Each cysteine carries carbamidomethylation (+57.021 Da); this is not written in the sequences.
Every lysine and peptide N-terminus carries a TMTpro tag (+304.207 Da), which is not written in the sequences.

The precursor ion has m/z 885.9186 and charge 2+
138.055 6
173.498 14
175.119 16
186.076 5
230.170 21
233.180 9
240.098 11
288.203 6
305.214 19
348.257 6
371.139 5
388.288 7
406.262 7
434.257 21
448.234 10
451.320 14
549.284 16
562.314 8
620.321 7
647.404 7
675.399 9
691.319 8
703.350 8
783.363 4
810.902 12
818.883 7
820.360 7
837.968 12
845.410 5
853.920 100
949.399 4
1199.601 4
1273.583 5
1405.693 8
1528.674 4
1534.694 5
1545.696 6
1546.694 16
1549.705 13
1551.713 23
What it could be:
  EQLM(+15.99)EENECLR - 99%
Elemental formula: C65[13C]7H120N18[15N]2O27S2 | Precursor error: -1.3 ppm | Measured neutral mass: 1769.823 Da | Residues whose order the peaks leave open: N7-E8
Peak identities: p-CH4SO 2+ (853.920), b1 (434.257), cleaved tag (305.214), y1 (175.119), y3 (448.234), b3 (675.399), y5 (691.319), b2 (562.314), a3 (647.404), y6 (820.360), a1 (406.262), y2 (288.203), y10-CH4SO (1273.583), y7 (949.399)

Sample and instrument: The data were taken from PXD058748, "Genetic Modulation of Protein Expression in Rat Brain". organism=Rattus norvegicus. Sample details: material: whole brain. Protease: trypsin. The instrument was Orbitrap Fusion, and the fragmentation method was HCD.